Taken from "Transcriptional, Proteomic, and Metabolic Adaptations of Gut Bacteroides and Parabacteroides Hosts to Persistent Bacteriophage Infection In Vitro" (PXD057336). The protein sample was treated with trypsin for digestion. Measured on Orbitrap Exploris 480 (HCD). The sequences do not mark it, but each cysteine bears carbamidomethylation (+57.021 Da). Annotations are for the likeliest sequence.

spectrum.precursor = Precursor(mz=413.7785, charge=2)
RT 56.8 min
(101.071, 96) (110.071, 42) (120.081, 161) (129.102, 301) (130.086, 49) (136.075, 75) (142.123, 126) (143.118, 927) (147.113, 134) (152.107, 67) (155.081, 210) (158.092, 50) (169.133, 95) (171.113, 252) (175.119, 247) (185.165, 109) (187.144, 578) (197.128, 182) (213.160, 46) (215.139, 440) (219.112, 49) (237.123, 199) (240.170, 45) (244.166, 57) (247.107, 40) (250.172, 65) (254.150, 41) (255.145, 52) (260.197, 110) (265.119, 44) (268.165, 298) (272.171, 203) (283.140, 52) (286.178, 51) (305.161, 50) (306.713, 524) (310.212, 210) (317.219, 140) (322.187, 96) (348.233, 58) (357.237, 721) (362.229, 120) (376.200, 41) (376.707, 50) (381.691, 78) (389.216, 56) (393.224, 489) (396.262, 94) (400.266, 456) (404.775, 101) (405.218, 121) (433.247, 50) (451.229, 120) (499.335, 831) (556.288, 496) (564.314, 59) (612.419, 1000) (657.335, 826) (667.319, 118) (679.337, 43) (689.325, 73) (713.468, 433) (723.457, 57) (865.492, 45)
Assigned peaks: {"y1 +R": 175.119, "y2 +P": 272.171, "y3 +K": 400.266, "y4 +V": 499.335, "y4++": 250.172, "y5 +L": 612.419, "y5++": 306.713, "y6 +T": 713.468, "y6++": 357.237, "b2 +LT": 215.139, "y1-NH3": 158.092, "y2-NH3": 255.145, "y6-H2O++": 348.233, "b2-H2O": 197.128, "b3-H2O": 310.212, "a2": 187.144, "prec-H2O++": 404.775, "internal LV-CO": 185.165, "internal LV": 213.160}
Matches:
#1 LTLVKPR [confident]
PTMs: none | Chemical formula: C38H71N11O9 | Calculated mass: 825.5436 Da | Precursor neutral mass: 825.542 Da | Peptide ends: one end was not made by the enzyme